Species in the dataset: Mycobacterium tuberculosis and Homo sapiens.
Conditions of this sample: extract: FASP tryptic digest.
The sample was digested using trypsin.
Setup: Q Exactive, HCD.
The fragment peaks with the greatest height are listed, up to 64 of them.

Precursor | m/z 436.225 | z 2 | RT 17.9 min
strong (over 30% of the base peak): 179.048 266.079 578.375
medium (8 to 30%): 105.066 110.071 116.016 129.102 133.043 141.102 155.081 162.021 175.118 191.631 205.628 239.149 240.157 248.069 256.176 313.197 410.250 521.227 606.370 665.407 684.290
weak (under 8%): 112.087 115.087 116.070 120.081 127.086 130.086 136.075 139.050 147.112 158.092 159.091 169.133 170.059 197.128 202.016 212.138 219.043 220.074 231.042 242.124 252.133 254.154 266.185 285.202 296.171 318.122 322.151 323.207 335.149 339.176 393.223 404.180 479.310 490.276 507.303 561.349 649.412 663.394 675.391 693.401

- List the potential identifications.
  VRGPPVSC(+57.02)
Estimated probability: 99%

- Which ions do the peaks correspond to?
  m/z 112.087: immonium R-NH3
m/z 127.086: GP-CO internal
m/z 133.043: immonium C(cam)
m/z 155.081: GP internal
m/z 169.133: PV-CO internal
m/z 179.048: y1
m/z 197.128: PV internal
m/z 205.628: b4^2+
m/z 239.149: b2-NH3
m/z 248.069: y2-H2O
m/z 252.133: GPP internal
m/z 254.154: b5^2+
m/z 256.176: b2
m/z 266.079: y2
m/z 285.202: a3
m/z 296.171: b3-NH3
m/z 313.197: b3
m/z 393.223: b4-NH3
m/z 410.250: b4
m/z 479.310: a5
m/z 490.276: b5-NH3
m/z 507.303: b5
m/z 578.375: a6
m/z 606.370: b6
m/z 665.407: a7
m/z 675.391: b7-H2O
m/z 693.401: b7